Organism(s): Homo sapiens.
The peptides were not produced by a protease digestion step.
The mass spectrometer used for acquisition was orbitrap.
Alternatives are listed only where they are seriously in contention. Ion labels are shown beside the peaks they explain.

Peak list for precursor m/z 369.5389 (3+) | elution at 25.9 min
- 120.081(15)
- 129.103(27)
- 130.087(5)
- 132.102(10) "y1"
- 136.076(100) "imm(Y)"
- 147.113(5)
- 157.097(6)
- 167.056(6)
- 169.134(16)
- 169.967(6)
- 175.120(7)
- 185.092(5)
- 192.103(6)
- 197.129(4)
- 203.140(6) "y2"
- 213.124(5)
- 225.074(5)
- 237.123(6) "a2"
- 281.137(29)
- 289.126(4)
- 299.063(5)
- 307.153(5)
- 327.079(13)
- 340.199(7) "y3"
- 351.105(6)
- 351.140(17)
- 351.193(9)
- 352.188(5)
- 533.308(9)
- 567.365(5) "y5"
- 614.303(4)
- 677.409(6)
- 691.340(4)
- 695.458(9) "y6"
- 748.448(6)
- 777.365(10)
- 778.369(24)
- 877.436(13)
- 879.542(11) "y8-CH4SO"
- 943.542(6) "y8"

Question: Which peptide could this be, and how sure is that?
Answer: YTM(ox)KKVHAL (prob. 99%)

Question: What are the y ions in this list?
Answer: y1, y2, y3, y5, y6 and y8.

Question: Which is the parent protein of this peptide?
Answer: Tissue factor pathway inhibitor (TFPI, P10646), residues 3 to 11.